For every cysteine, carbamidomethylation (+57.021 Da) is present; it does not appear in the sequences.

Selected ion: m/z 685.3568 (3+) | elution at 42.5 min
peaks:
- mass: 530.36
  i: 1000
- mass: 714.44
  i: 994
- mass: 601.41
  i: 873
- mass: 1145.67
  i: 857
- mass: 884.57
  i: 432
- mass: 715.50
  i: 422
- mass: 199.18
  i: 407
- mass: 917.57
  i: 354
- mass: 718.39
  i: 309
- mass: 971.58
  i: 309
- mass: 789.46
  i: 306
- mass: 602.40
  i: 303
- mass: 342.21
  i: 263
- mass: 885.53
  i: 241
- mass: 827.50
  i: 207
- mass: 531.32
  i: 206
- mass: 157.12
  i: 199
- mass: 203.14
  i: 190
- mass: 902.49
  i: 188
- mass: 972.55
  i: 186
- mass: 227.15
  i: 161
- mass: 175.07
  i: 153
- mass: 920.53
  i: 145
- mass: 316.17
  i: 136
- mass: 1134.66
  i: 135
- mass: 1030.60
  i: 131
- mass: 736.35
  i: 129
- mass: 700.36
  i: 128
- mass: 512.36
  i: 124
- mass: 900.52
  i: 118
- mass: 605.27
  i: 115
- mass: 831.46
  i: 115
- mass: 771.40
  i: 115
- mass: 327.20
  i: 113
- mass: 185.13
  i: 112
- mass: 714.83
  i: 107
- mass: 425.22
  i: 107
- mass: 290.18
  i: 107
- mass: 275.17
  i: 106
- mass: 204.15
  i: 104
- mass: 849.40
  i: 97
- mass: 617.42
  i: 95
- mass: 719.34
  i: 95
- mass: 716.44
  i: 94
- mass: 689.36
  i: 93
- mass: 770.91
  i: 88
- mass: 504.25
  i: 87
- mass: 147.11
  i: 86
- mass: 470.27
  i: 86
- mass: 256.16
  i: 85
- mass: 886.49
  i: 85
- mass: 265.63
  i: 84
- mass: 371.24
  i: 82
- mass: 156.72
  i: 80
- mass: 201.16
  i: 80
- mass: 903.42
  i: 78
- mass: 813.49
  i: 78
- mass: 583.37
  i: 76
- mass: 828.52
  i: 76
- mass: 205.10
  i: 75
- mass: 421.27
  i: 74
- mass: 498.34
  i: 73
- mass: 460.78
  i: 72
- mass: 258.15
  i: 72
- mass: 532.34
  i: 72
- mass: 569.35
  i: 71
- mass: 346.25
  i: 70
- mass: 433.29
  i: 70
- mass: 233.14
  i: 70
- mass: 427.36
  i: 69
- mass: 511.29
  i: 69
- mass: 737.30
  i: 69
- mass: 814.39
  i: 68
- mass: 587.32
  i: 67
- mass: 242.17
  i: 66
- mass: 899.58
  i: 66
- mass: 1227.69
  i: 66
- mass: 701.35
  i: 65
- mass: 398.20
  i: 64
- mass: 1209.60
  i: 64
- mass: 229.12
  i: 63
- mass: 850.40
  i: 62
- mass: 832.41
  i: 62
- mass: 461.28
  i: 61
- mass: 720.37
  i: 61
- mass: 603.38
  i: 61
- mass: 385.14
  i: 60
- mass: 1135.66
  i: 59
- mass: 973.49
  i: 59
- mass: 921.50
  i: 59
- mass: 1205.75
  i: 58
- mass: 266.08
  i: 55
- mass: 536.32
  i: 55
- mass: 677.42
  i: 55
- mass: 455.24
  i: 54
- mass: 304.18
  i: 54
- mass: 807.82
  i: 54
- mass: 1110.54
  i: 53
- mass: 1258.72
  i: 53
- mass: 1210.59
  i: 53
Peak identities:
m/z 147.11: y1 +K
m/z 204.15: y2 +G
m/z 275.17: y3 +A
m/z 346.25: y4 +A
m/z 433.29: y5 +S
m/z 530.36: y6 +P
m/z 601.41: y7 +A
m/z 714.44: y8 +I
m/z 827.50: y9 +I
m/z 884.57: y10 +G
m/z 971.58: y11 +S
m/z 1134.66: y12 +Y
m/z 1205.75: y13 +A
m/z 203.14: b2 +TT
m/z 421.27: b4 +MS
m/z 536.32: b5 +D
m/z 736.35: b7 +SL
m/z 849.40: b8 +L
m/z 920.53: b9 +A
m/z 1227.69: b12 +YSG
m/z 258.15: y3-NH3
m/z 512.36: y6-H2O
m/z 583.37: y7-H2O
m/z 185.13: b2-H2O
m/z 316.17: b3-H2O
m/z 831.46: b8-H2O
m/z 902.49: b9-H2O
m/z 1209.60: b12-H2O
m/z 175.07: a2
m/z 605.27: b6-H2O or b12-H2O++
m/z 718.39: b7-H2O or b14-H2O++
m/z 531.32: y6 iso1
m/z 602.40: y7 iso1
m/z 737.30: b7 iso1
m/z 828.52: y9 iso1
m/z 832.41: b8-H2O iso1
m/z 850.40: b8 iso1
m/z 885.53: y10 iso1
m/z 903.42: b9-H2O iso1
m/z 921.50: b9 iso1
m/z 972.55: y11 iso1
m/z 1135.66: y12 iso1
m/z 1210.59: b12-H2O iso1
Potential peptides:
* TTMSDSLLAYSGIIAPSAAGK (confident)
PTMs: none; Theoretical neutral mass: 2053.0402 Da; Precursor error: +4.1 ppm; Backbone bonds with an ion: 17 of 20; Source protein: Elongation factor 2 (fusA, A9A4F5); Position in protein: 34-54

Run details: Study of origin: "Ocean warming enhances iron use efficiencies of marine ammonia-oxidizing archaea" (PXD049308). Organism: Nitrosopumilus maritimus SCM1. Mid-exponential cells; proteins extracted by modified bead-beating method, trypsin digested; LC-MS/MS on Dionex nanoLC coupled to Thermo Orbitrap Fusion. The sample: strain: SCM1; material: whole cells; medium: trace metal clean medium with 1 mM ammonia. Enzymatic digestion was performed using trypsin. The mass spectrometer was Orbitrap Fusion. Fragments were measured at unit resolution, so match them within 0.5 m/z.